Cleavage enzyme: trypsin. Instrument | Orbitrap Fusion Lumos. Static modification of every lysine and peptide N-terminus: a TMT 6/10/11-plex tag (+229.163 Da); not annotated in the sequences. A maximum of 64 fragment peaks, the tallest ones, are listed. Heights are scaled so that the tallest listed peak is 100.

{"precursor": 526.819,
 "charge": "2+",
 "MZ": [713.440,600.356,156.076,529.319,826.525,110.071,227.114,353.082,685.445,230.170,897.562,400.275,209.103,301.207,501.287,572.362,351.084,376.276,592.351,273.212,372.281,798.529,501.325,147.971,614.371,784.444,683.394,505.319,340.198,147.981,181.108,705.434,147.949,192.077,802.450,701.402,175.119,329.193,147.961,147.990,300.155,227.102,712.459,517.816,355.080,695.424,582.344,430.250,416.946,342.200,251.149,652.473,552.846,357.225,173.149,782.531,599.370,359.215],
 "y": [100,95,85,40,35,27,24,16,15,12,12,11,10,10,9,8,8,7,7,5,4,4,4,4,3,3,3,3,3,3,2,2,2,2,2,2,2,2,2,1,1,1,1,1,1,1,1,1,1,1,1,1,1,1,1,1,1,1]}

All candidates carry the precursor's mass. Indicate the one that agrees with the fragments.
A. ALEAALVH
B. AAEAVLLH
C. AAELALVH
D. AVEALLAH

Answer: D, AVEALLAH. How many b and y ions does each candidate match? 4 for A, 4 for B, 5 for C and 10 for D.

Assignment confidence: 0.99
Peak identities: 713.440: b5+, 600.356: b4+, 156.076: y1+, 529.319: b3+, 826.525: b6+, 110.071: Imm-H, 227.114: y2+, 685.445: a5+, 230.170: cleaved tag, 897.562: b7+, 400.275: b2+, 209.103: y2-H2O+, 301.207: b1+, 572.362: a4+, 273.212: a1+, 372.281: a2+, 798.529: a6+, 501.325: a3+, 340.198: y3+, 300.155: VEA internal, 517.816: parent-H2O++, 695.424: b5-H2O+, 582.344: b4-H2O+